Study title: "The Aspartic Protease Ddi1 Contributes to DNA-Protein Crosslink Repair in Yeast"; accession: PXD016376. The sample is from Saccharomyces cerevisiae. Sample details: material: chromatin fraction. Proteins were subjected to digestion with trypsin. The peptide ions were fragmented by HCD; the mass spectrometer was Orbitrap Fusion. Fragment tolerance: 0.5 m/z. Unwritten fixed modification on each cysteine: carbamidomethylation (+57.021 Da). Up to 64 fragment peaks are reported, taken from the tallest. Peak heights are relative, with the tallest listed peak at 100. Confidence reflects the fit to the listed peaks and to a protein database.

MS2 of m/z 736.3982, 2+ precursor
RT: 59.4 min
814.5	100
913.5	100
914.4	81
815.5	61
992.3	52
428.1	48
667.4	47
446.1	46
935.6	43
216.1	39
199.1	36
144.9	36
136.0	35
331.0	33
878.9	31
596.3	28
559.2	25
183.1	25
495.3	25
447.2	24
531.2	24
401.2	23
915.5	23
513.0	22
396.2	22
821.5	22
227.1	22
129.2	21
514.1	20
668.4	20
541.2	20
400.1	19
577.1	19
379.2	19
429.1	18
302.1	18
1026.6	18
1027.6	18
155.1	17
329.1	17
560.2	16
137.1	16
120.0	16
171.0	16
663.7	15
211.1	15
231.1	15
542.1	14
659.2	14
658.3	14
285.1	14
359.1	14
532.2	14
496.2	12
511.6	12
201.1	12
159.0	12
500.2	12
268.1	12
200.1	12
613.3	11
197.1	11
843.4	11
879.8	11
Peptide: SGADDIVFATVQLK[+8.0142] (prob. 99%)
Modified residues: a heavy SILAC label on K14; Monoisotopic mass: 1470.7810 Da; Mass error: +0.6 ppm; Matched intensity: 48%; Protein match: Uncharacterized protein YMR315W (YMR315W, Q04869); Residues: 213-226; Species: Saccharomyces cerevisiae; Stretches of unproven order: S1-G2
Ion assignments:
814.5	100 y(7)
913.5	100 y(8)
914.4	81 ?
815.5	61 y(7) 13C
992.3	52 ?
428.1	48 b(5)-18
667.4	47 y(6)
446.1	46 b(5)
935.6	43 ?
216.1	39 b(3)
199.1	36 ?
144.9	36 b(2)
136.0	35 ?
331.0	33 b(4)
878.9	31 ?
596.3	28 y(5)
559.2	25 b(6)
183.1	25 ?
495.3	25 y(4)
447.2	24 ?
531.2	24 a(6)
401.2	23 ?
915.5	23 ?
513.0	22 ?
396.2	22 y(3)
821.5	22 ?
227.1	22 ?
129.2	21 ?
514.1	20 ?
668.4	20 y(6) 13C
541.2	20 b(6)-18
400.1	19 ?
577.1	19 ?
379.2	19 y(3)-17
429.1	18 b(5)-18 13C
302.1	18 ?
1026.6	18 y(9)
1027.6	18 ?
155.1	17 y(1)
329.1	17 ?
560.2	16 ?
137.1	16 ?
120.0	16 imm. F
171.0	16 ?
663.7	15 ?
211.1	15 ?
231.1	15 ?
542.1	14 ?
659.2	14 ?
658.3	14 b(7)
285.1	14 ?
359.1	14 ?
532.2	14 ?
496.2	12 ?
511.6	12 ?
201.1	12 ?
159.0	12 ?
500.2	12 ?
268.1	12 y(2)
200.1	12 ?
613.3	11 ?
197.1	11 ?
843.4	11 ?
879.8	11 ?